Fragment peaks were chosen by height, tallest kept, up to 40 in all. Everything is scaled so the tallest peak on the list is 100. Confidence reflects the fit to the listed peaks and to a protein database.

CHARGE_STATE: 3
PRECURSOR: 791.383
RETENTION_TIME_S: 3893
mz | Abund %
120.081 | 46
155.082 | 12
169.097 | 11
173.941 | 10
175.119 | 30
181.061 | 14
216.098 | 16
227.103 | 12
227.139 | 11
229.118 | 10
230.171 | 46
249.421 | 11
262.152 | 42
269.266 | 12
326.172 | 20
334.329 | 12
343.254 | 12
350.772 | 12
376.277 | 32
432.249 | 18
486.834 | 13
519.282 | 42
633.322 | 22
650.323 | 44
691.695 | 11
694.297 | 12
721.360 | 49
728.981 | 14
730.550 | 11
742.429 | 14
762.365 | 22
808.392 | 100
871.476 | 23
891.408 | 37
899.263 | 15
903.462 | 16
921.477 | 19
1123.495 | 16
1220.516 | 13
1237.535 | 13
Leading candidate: (tmt)-AMSMASILTNTMEELEESR
Match confidence: confident
Formula: C94[13C]4H167N24[15N]O36S3; Backbone bonds with an ion: 13 of 18; Order taken from the database: A1-M2, L8-T9, T11-M12, L15-E17
Identified fragments:
* 175.119 = y1 +R
* 262.152 = y2 +S
* 633.322 = y5 +LEE
* 762.365 = y6 +E
* 891.408 = y7 +E
* 1123.495 = y9 +TM
* 1237.535 = y10 +N
* 432.249 = b2 +(tmt)-AM
* 519.282 = b3 +S
* 650.323 = b4 +M
* 721.360 = b5 +A
* 808.392 = b6 +S
* 921.477 = b7 +I
* 1220.516 = y10-17
* 903.462 = b7-18
* 216.098 = internal TN
* 230.171 = cleaved tag

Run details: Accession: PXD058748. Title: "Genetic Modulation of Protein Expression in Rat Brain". The origin of the sample is Rattus norvegicus. Conditions of this sample: material: whole brain. The digest was prepared with trypsin. Recorded with HCD fragmentation (instrument: Orbitrap Fusion).